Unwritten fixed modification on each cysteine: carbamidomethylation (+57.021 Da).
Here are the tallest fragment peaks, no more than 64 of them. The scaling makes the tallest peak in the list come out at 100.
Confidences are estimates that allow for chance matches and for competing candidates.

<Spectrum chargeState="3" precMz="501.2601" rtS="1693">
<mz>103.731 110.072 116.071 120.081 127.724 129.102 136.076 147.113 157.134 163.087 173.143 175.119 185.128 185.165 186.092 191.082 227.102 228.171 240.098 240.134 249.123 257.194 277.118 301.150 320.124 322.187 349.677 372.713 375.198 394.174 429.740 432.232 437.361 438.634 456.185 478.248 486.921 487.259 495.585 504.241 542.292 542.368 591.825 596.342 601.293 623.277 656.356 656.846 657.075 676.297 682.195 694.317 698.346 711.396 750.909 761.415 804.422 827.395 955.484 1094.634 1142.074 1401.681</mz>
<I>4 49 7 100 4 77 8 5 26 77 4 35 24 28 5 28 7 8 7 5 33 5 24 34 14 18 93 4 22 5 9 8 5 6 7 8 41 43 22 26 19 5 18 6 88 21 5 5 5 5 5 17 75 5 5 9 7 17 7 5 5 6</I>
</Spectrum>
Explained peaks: immonium F = 120.08, a1 = 163.09, y1 = 175.12, b1 = 191.08, int EP = 227.10, int VK = 228.17, y5++ = 301.15, b2 = 320.12, y6++ = 349.68, y3 = 375.20, y8++ = 478.25, precursor-NH3+++ = 495.59, y4 = 504.24, y9++ = 542.29, y10++ = 591.83, y5 = 601.29, y6 = 698.35, b6 = 804.42, y7 = 827.40, y8 = 955.48
Putative peptide: [+43.0058]-FEVKKEPPEAER (confidence 0.99)
Error: +0.8 ppm | Intensity explained: 55% | From protein: Transcription factor MafA (MAFA, Q8NHW3)

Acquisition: The sample under study is from Homo sapiens. Enzyme: trypsin. The method of fragmentation was HCD.